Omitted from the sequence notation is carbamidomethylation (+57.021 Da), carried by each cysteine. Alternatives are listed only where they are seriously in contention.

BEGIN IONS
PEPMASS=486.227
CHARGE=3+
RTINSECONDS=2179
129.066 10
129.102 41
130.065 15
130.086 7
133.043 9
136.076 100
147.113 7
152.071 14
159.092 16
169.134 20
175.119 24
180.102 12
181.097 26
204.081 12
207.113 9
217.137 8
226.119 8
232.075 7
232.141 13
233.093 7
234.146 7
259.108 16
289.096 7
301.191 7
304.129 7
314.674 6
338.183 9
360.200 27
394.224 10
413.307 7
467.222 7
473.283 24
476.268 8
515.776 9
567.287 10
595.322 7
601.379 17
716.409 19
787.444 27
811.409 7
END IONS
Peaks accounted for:
internal AG	129.07
immonium C(cam)	133.04
immonium Y	136.08
immonium W	159.09
y_1	175.12
internal CA-CO	204.08
internal CA	232.08
y_2	232.14
internal CAG	289.10
y_5²⁺	301.19
y_3	360.20
y_7²⁺	394.22
y_4	473.28
y_10²⁺	567.29
y_5	601.38
y_6	716.41
y_7	787.44
Putative peptide: YCAGW[Dioxidation]ADKIQGR (likely, 65%)
Observed mass: 1455.659 Da

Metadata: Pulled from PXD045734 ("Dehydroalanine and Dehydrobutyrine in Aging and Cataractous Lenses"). The sample analysed here came from Homo sapiens. Conditions of this sample: material: lens fiber cells; extract: urea-insoluble fraction; lens region: inner nucleus. Proteolytic enzyme: trypsin. The instrument in this experiment was Q Exactive; ions were fragmented by HCD.